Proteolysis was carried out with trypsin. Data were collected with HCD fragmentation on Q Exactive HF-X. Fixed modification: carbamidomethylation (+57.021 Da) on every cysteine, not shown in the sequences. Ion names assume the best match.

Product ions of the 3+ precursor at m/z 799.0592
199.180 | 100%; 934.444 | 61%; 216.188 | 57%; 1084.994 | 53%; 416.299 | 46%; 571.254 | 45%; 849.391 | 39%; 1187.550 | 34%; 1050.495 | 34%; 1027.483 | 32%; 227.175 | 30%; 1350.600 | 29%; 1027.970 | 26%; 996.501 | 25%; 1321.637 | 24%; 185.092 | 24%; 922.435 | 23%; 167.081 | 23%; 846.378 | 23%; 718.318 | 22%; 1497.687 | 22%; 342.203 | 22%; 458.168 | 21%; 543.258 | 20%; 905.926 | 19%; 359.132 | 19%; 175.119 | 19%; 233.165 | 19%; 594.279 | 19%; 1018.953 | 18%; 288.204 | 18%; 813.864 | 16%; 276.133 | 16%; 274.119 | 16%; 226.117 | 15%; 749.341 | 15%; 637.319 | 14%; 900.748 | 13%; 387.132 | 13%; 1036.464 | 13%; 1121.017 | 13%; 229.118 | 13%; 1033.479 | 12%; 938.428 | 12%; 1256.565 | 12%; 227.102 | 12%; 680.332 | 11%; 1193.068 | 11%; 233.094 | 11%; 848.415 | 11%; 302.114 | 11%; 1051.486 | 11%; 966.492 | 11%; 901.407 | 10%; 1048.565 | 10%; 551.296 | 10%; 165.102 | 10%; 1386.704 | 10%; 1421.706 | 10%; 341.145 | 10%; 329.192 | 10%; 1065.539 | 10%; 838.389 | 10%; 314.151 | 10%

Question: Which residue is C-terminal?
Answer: R (arginine).

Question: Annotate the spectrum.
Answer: 175.12 y1 | 551.30 y4 | 680.33 y5 | 922.44 y7 | 1050.50 y8 | 1187.55 y9 | 594.28 y9(2+) | 1350.60 y10 | 1497.69 y11 | 749.34 y11(2+) | 813.86 y12(2+) | 849.39 y13(2+) | 905.93 y14(2+) | 934.44 y15(2+) | 1027.48 y16(2+) | 1084.99 y17(2+) | 227.18 b2 | 342.20 b3 | 1033.48 y8-NH3 | 1018.95 y16-NH3(2+) | 199.18 a2 | 229.12 int ID | 274.12 int DW-CO | 302.11 int DW | 359.13 int DWG

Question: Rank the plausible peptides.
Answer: LIDWGLAEFYHQNQEYNVR
Certainty: 90%
Alternative assignments: none in contention

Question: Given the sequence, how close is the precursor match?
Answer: Expected m/z 799.0537; deviation +6.9 ppm.

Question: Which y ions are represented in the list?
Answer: y1, y4, y5, y7, y8, y9, y10, y11, y12, y13, y14, y15, y16 and y17.

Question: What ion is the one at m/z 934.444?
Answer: Peak at m/z 934.444, assigned y15(2+): the last 15 residues (GLAEFYHQNQEYNVR), charge 2+.

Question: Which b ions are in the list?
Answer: b2 and b3.